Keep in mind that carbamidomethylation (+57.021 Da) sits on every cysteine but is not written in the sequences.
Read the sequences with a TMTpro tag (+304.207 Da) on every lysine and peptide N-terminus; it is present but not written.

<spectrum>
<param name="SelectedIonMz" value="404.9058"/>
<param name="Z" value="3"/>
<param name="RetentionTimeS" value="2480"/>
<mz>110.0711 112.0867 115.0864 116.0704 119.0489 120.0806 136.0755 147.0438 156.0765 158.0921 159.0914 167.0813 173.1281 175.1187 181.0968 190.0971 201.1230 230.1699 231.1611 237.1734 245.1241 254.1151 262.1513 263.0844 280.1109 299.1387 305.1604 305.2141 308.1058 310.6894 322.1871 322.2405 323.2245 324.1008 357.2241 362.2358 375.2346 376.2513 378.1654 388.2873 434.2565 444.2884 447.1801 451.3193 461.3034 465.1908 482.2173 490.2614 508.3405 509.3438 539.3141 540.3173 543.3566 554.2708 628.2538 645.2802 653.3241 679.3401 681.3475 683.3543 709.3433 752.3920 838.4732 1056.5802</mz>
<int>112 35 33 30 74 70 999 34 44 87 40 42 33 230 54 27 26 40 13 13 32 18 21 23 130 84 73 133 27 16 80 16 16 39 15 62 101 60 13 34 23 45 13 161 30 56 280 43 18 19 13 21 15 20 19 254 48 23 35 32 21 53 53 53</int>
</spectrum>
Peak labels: 112.09 -> immonium R-NH3 | 136.08 -> immonium Y | 158.09 -> y1-NH3+ | 175.12 -> y1+ | 231.16 -> b1++ | 245.12 -> y2-NH3+ | 262.15 -> y2+ | 305.21 -> intact tag | 357.22 -> y3-H2O+ | 375.23 -> y3+ | 378.17 -> int VYD | 490.26 -> y4+ | 543.36 -> b2-NH3+ | 653.32 -> y5+ | 752.39 -> y6+ | 838.47 -> b4+
Sequence: RVYDISR (tentative); or RVYDLSR (tentative)
Leucine and isoleucine cannot be told apart here.
Observed mass: 1211.696 Da

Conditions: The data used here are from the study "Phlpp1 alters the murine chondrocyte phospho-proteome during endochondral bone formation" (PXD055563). The analysed material came from Mus musculus. Sample details: material: chondrocytes; extract: total protein (unenriched); fraction: 02. Digestion was done with trypsin. The mass spectrometer used for acquisition was Orbitrap Fusion Lumos.